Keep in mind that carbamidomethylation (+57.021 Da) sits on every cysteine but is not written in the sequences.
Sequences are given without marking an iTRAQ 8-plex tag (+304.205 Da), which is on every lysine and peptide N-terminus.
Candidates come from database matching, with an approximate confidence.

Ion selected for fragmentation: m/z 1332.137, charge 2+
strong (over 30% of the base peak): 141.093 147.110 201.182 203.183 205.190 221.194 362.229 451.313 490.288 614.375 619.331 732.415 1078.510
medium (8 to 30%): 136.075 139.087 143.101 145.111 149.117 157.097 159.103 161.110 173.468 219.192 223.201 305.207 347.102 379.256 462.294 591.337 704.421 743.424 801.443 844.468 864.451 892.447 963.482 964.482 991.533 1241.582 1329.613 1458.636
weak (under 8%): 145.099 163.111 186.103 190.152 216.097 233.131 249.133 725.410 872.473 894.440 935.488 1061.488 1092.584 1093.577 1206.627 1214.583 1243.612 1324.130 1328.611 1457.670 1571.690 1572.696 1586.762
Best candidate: GQELCADYSENTFTEYK - 0.99
Modified residues: only the fixed ones | Formula: C102[13C]14H175N27[15N]2O40S | Calculated monoisotopic mass: 2662.2682 Da | Backbone bonds with an ion: 16 of 16 | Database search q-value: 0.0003 | Observed mass: 2662.259 Da | Order not shown by the fragments: none
Ion assignments: 136.08 is imm. Y | 216.10 is int(NT) | 347.10 is int(CAD) | 362.23 is b1 | 451.31 is y1 | 462.29 is a2 | 490.29 is b2 | 591.34 is a3 | 614.38 is y2 | 619.33 is b3 | 704.42 is a4 | 725.41 is y3-H2O | 732.42 is b4 | 743.42 is y3 | 844.47 is y4 | 864.45 is a5 | 892.45 is b5 | 935.49 is a6 | 963.48 is b6 | 964.48 is b6 13C | 991.53 is y5 | 1061.49 is b7-NH3 | 1078.51 is b7 | 1092.58 is y6 | 1206.63 is y7 | 1241.58 is b8 | 1328.61 is b9 | 1329.61 is b9 13C | 1457.67 is b10 | 1571.69 is b11 | 1572.70 is b11 13C

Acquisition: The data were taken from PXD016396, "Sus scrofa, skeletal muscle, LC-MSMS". Sampled organism(s): Sus scrofa domesticus. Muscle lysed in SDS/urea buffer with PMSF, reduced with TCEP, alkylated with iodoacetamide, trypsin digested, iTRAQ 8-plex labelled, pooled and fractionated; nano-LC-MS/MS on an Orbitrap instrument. Digest: trypsin. Acquisition details: instrument Orbitrap Fusion, fragmentation HCD.